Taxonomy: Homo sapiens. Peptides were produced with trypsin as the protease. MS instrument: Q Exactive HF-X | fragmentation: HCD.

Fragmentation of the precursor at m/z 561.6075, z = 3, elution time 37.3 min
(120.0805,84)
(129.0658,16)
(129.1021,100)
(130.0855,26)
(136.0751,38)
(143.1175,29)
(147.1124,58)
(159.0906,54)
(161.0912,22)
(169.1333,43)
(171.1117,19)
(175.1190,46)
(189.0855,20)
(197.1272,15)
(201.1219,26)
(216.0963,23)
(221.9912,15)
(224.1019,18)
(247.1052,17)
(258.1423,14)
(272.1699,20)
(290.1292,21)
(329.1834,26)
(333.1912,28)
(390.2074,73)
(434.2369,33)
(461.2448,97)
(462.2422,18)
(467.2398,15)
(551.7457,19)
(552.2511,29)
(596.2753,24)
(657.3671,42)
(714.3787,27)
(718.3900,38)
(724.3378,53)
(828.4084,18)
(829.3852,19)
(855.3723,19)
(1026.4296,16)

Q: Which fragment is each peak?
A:
* 175.12 = y1 +R
* 333.19 = y3 +AS
* 390.21 = y4 +G
* 461.24 = y5 +A
* 657.37 = y7 +PV
* 329.18 = y7++
* 714.38 = y8 +G
* 467.24 = b3 +RFY
* 596.28 = b4 +E
* 724.34 = b5 +Q
* 855.37 = b6 +M
* 1026.43 = b8 +NG
* 290.13 = b4-NH3++
* 129.07 = internal-AG
* 143.12 = internal-VA-CO
* 169.13 = internal-PV-CO
* 171.11 = internal-VA
* 197.13 = internal-PV
* 216.10 = internal-GAS
* 120.08 = immonium F
* 136.08 = immonium Y

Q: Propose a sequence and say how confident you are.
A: RFYEQMNGPVAGASR [99%]

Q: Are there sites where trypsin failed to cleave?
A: 1; cleavage was missed after R1.

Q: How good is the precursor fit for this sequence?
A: The error is +0.7 ppm relative to the theoretical m/z of 561.6071.